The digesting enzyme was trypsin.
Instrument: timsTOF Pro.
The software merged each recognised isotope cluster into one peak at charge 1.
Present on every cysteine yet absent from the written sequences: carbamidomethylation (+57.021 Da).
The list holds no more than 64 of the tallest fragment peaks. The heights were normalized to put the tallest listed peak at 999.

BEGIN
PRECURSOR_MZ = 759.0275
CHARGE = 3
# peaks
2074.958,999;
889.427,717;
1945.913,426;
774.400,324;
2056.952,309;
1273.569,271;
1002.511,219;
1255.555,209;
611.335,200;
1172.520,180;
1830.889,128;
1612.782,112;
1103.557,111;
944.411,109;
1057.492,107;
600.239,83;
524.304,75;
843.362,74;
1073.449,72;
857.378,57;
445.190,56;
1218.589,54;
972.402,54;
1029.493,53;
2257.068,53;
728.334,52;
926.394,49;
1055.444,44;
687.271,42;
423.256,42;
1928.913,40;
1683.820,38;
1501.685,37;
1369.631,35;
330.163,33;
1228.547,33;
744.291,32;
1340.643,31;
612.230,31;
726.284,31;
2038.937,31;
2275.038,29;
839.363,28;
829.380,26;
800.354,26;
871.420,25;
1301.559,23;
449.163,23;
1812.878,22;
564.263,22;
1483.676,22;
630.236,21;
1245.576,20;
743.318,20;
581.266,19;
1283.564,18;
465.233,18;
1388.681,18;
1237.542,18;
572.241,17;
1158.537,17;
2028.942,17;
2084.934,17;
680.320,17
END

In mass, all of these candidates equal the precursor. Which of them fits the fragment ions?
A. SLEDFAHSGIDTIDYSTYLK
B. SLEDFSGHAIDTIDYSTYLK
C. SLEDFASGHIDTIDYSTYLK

A, peptide SLEDFAHSGIDTIDYSTYLK.

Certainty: 99%
Fragment annotation:
* 423.256 = y3 +YLK
* 524.304 = y4 +T
* 611.335 = y5 +S
* 774.400 = y6 +Y
* 889.427 = y7 +D
* 1002.511 = y8 +I
* 1103.557 = y9 +T
* 1218.589 = y10 +D
* 1388.681 = y12 +GI
* 1612.782 = y14 +HS
* 1683.820 = y15 +A
* 1830.889 = y16 +F
* 1945.913 = y17 +D
* 2074.958 = y18 +E
* 330.163 = b3 +SLE
* 445.190 = b4 +D
* 800.354 = b7 +FAH
* 944.411 = b9 +SG
* 1057.492 = b10 +I
* 1172.520 = b11 +D
* 1273.569 = b12 +T
* 1501.685 = b14 +ID
* 871.420 = y7-H2O
* 1812.878 = y16-H2O
* 2056.952 = y18-H2O
* 926.394 = b9-H2O
* 1255.555 = b12-H2O
* 1483.676 = b14-H2O
* 1029.493 = a10
* 1245.576 = a12
* 465.233 = internal STYL